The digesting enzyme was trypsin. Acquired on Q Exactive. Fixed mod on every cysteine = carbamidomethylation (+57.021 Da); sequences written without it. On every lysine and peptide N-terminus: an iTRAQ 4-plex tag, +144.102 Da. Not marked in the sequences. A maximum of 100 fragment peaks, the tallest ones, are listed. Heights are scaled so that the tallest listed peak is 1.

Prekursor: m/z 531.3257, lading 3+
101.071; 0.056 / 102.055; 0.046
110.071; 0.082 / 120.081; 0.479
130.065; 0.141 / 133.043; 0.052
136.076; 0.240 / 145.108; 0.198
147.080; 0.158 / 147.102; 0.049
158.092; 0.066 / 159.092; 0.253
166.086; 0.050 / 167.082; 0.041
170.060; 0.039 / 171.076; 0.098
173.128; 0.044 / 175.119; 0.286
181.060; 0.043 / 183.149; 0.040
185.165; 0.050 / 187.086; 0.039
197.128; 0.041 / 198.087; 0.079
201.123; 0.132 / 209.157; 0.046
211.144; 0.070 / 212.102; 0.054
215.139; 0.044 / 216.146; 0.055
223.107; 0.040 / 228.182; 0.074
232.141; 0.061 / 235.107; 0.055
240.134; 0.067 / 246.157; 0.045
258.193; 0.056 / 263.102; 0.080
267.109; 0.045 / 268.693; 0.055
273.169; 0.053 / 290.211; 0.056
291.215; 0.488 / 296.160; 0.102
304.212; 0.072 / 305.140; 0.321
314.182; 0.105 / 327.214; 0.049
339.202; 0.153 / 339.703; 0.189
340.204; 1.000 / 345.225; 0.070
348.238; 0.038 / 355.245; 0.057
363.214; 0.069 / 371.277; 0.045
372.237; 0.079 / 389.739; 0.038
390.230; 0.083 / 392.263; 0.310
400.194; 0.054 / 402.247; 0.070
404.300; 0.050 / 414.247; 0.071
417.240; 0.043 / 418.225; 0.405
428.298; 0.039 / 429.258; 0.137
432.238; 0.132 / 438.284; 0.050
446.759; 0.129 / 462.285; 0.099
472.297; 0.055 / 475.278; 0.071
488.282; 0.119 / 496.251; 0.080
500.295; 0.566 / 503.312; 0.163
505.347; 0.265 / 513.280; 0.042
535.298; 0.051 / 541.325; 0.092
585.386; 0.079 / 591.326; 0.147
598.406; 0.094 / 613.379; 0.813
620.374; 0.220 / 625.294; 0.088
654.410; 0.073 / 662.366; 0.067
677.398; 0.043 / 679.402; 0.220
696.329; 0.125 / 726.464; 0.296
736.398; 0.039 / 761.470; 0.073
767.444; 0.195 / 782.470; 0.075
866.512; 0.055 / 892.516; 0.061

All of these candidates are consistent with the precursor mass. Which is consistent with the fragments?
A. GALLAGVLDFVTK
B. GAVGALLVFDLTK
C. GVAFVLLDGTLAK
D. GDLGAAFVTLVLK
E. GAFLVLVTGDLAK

Candidate B, GAVGALLVFDLTK.

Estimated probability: 99%
Identified fragments:
120.081,imm(F)
145.108,tag ion
273.169,b2
291.215,y1
372.237,b3
392.263,y2
429.258,b4
472.297,a5
500.295,b5
505.347,y3
585.386,a6
613.379,b6
620.374,y4
726.464,b7
767.444,y5
866.512,y6